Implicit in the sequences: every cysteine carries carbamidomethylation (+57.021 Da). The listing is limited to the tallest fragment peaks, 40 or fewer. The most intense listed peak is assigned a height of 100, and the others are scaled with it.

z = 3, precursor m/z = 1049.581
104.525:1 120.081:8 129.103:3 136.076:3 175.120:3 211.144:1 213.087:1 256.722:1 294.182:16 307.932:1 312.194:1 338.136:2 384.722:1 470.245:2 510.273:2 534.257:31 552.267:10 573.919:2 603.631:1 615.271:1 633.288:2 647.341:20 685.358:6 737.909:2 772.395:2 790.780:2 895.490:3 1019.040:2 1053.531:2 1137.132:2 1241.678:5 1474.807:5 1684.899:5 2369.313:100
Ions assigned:
mz,ion
175.120,y1
510.273,y4
1053.531,y9
1474.807,y13
737.909,y13++
2369.313,y21
1241.678,y22++
338.136,b3
552.267,b5
470.245,y8-NH3++
534.257,b5-H2O
647.341,b6-H2O
213.087,a2
211.144,internal-PL
294.182,internal-PPV
685.358,internal-PPEFLT
120.081,immonium F
Ranking:
1. [Gln->pyro-Glu]-QEPLTLIPPEFLTPLPPVKPAVFEPTHR, 0.90
Theoretical neutral mass: 3145.7216 Da; Share of listed intensity explained: 87%; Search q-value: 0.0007; Taxon: Trypanosoma brucei

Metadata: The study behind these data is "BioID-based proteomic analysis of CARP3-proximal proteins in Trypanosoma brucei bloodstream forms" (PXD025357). Sample origin: Trypanosoma brucei. Sample details: material: cells; time: bloodstream form. Enzymatic digestion was performed using trypsin. Tandem mass spectra were obtained on Q Exactive. Multiply charged fragments may be listed at their singly charged m/z, since the data were charge-deconvoluted.